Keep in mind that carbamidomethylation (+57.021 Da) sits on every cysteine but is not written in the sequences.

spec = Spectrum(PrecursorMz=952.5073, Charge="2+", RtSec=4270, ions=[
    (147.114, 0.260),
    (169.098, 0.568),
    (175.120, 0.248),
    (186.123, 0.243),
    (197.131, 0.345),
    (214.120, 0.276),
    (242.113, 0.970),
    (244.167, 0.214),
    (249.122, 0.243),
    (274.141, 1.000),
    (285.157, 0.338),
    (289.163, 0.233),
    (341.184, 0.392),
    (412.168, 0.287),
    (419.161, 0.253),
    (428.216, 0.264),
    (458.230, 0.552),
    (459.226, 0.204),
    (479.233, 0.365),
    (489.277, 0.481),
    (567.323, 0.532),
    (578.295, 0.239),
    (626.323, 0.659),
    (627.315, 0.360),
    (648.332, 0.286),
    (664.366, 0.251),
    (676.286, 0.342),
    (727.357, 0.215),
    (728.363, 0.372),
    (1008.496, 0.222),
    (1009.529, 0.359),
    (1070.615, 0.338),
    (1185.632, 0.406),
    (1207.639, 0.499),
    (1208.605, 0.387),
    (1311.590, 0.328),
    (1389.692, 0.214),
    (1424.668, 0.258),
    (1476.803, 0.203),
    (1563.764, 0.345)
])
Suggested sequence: [Formyl]-AAAVSSGFDGAIQLVSLGGR, probability 40%
Neutral mass: 1903.000 Da
Assignments: 175.12: y1, 289.16: y3, 489.28: y5, 1070.62: y11, 1476.80: y15, 242.11: b3, 341.18: b4, 428.22: b5, 214.12: a3, 274.14: internal VSS

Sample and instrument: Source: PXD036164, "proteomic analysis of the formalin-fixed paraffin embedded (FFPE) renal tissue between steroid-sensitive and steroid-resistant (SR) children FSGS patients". Material from Homo sapiens was analysed. Digestion was done with trypsin. Spectra from Q Exactive HF, fragmentation method HCD.